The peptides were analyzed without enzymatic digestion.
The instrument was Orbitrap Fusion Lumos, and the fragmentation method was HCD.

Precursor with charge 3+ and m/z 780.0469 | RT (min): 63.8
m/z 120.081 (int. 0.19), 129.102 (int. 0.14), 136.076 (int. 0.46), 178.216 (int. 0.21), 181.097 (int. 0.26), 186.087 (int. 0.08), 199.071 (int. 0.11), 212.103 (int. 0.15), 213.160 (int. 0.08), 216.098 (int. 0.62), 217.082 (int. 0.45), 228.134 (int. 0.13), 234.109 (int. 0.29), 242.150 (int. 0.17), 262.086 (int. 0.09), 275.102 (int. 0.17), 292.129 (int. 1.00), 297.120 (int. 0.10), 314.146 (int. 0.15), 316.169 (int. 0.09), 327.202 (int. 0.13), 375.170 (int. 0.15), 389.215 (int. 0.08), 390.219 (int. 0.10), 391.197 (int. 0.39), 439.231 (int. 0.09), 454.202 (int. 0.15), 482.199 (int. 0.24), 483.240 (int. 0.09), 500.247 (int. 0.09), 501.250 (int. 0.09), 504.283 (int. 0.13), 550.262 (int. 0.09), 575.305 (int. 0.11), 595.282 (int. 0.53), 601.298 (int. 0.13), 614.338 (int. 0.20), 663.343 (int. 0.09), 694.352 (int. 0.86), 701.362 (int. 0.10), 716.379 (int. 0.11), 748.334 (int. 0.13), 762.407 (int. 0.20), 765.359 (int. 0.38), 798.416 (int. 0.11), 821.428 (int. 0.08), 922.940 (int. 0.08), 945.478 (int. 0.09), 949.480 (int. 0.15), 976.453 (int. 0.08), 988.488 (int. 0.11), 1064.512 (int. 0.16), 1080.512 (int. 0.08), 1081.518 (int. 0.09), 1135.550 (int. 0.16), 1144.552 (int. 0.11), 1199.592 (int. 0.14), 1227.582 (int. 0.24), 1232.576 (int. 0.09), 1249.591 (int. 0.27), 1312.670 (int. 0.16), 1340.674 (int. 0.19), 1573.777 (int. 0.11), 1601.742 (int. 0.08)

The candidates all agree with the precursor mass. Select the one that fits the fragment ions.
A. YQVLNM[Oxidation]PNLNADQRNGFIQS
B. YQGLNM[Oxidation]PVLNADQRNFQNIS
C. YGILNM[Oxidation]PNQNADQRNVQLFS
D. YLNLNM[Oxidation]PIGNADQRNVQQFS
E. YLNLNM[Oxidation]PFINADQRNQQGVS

Option A. Matched ions (b and y): 13 for A, 1 for B, 2 for C, 4 for D and 4 for E.

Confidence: very strong, 99%
Explained peaks: imm. F = 120.081, imm. Y = 136.076, internal NA = 186.087, internal PN = 212.103, internal VL = 213.160, y2-H2O = 216.098, y2-NH3 = 217.082, internal QV = 228.134, y2 = 234.109, internal IQ = 242.150, internal NM[Oxidation] = 262.086, b2-NH3 = 275.102, b2 = 292.129, internal VLN = 327.202, internal LNM[Oxidation] = 375.170, internal FIQ = 389.215, b3 = 391.197, internal PNLN = 439.231, b4 = 504.283, b5-NH3 = 601.298, b6-CH4SO = 701.362, b6-NH3 = 748.334, b6 = 765.359, b7-CH4SO = 798.416, y7 = 821.428, b16++ = 922.940, y8 = 949.480, b8 = 976.453, y9 = 1064.512, y10 = 1135.550, y11-NH3 = 1232.576, y11 = 1249.591, y14 = 1573.777